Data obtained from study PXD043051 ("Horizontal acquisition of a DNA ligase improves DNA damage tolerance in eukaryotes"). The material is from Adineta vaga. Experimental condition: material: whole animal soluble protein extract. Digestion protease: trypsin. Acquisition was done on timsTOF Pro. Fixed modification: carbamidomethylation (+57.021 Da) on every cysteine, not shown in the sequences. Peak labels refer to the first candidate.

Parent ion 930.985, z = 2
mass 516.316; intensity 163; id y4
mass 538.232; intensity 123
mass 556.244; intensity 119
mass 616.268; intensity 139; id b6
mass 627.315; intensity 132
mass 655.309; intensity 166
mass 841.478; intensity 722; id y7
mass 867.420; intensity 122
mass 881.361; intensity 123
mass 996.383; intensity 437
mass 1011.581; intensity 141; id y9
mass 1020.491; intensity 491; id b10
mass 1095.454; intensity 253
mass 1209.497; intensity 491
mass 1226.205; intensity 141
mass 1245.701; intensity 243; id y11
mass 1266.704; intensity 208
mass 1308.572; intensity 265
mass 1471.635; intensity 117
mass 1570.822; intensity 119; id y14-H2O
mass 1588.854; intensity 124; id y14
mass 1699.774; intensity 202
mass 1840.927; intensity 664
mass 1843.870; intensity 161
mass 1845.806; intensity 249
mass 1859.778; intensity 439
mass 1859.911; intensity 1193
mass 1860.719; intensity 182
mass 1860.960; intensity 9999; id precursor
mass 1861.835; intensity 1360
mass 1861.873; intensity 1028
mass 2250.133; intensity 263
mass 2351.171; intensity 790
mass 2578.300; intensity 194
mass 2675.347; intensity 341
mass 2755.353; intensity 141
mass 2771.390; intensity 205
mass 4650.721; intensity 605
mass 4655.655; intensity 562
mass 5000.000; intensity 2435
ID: GTNQQSPHGIPIDLLDR
Match confidence: 0.90
Competing matches: none close
PTMs: none
Formula: C79H129N25O27
Calculated mass: 1859.9490 Da
Intensity explained: 47%
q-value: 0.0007
Observed mass: 1859.955 Da